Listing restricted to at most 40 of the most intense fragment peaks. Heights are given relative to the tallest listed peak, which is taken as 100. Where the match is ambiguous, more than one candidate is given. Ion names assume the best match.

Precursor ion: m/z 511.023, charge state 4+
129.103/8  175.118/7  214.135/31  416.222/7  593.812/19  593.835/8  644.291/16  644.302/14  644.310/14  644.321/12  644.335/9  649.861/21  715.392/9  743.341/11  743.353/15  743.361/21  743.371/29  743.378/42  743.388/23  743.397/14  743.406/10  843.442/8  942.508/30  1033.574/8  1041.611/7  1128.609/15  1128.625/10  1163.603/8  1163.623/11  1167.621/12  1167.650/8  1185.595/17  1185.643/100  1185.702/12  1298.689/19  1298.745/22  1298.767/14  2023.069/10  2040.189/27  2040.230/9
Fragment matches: {"175.12": "y1", "416.22": "y4", "843.44": "y8", "942.51": "y9", "1128.61": "y11", "649.86": "y13²⁺", "644.30": "b5", "743.37": "b6", "1167.62": "y12-H2O"}
What it could be:
1. KEEAWVIGSVVARAEGSPR - 90%
PTMs: none
Formula: C89H145N27O28
Calculated mass: 2040.0752 Da
Intensity explained: 21%
Bond coverage: 7 of 18
Protein: Trifunctional purine biosynthetic protein adenosine-3 (GART, P22102)
Taxon: Homo sapiens
Measured neutral mass: 2040.063 Da
Order not fixed by the main ion series: K1-W5, I7-G8, S9-V10, A12-E15, G16-P18

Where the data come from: The sample comes from Homo sapiens. Sample conditions: run type: fraction series; strain: IHW09090; material: HLA-homozygous B lymphoblastoid cells; medium: RPMI with 15% fetal bovine serum and sodium pyruvate; extract: HLA-DQ-bound peptides (SPVL3 antibody affinity eluate); fraction: RP-HPLC fraction 23. No digest: the peptides were measured without adding a protease. MS/MS acquired on TripleTOF 5600.